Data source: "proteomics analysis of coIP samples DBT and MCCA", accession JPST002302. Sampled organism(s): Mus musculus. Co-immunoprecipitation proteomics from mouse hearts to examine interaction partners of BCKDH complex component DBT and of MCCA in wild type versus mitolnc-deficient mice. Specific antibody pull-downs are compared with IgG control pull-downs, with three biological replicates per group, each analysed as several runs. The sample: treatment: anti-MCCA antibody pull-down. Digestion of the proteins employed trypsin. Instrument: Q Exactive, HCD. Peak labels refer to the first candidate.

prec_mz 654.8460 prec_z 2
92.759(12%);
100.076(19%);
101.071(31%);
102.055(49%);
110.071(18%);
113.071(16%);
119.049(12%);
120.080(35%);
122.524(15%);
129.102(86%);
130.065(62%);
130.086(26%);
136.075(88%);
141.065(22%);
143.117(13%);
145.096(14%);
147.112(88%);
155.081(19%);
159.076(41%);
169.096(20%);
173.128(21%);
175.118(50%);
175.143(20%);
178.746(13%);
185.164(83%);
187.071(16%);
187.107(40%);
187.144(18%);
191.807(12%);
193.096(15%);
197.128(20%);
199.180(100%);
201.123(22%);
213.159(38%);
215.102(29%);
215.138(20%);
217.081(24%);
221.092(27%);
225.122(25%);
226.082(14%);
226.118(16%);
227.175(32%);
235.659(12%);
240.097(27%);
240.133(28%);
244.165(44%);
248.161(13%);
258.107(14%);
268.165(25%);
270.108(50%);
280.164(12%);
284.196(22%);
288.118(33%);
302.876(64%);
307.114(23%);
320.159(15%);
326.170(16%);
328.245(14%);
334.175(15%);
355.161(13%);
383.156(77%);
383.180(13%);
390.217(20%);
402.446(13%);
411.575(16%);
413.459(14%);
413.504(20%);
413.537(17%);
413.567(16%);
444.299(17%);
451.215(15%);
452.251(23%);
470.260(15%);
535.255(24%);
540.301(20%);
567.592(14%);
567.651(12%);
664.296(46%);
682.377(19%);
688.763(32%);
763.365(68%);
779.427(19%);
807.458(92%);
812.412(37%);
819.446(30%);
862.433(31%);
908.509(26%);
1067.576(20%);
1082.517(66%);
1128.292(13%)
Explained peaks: imm(Q) 101.071 | imm(E) 102.055 | y(1)-H2O+ 129.102 | y(1)-NH3+ 130.086 | imm(Y) 136.075 | y(1)+ 147.112 | a(2)+ 199.180 | b(2)+ 227.175 | y(2)+ 244.165 | b(3)+ 284.196 | int GYV 320.159 | int LGY 334.175 | y(4)+ 535.255 | y(5)+ 664.296 | y(6)+ 763.365 | y(7)+ 862.433 | y(9)+ 1082.517
Possible identities:
1) ILGYVVEM[Dioxidation]QPK [probable, 90%]
PTMs: dioxidation on M8 | Error: -1.6 ppm | Matched intensity: 32% | Bonds covered: 8 of 10 | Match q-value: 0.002 | From protein: Titin (Ttn, A2ASS6) | Residues: 26033-26043